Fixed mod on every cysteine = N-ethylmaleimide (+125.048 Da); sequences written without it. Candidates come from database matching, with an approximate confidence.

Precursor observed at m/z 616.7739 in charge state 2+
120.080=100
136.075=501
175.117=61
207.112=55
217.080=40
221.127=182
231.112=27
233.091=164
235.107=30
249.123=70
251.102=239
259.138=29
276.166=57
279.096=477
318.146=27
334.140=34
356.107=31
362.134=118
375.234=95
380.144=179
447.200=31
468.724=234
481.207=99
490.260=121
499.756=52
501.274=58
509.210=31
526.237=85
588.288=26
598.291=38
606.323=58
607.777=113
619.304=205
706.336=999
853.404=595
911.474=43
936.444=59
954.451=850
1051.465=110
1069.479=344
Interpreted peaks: y1 +R = 175.117 | y2 +T = 276.166 | y3 +V = 375.234 | y4 +D = 490.260 | y5 +E = 619.304 | y6 +S = 706.336 | y7 +F = 853.404 | y8 +T = 954.451 | y9 +D = 1069.479 | b2 +YD = 279.096 | b3 +T = 380.144 | y2-NH3 = 259.138 | y8-H2O = 936.444 | y8-H2O^2+ = 468.724 | y9-H2O = 1051.465 | y9-H2O^2+ = 526.237 | b3-H2O = 362.134 | a2 = 251.102 | internal-FS-CO = 207.112 | internal-DT = 217.080 | internal-TF-CO = 221.127 | internal-TF-H2O = 231.112 | internal-FS = 235.107 | internal-TF = 249.123 | immonium F = 120.080 | immonium Y = 136.075
Ranked matches:
#1 YDTFSEDVTR: 0.99
PTMs: none
Calculated monoisotopic mass: 1231.5357 Da
Precursor error: -2.0 ppm
Explained intensity: 88%
Bond coverage: 9 of 9
Residues the ladder does not order: none

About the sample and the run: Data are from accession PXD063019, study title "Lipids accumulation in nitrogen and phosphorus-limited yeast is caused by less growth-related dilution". The study's record names Yarrowia lipolytica and Rhodotorula toruloides. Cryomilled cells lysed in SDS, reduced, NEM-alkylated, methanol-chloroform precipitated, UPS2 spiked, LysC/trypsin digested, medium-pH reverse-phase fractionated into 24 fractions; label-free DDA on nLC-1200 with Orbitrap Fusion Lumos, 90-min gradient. Digested with trypsin. Precursor fragmentation: HCD.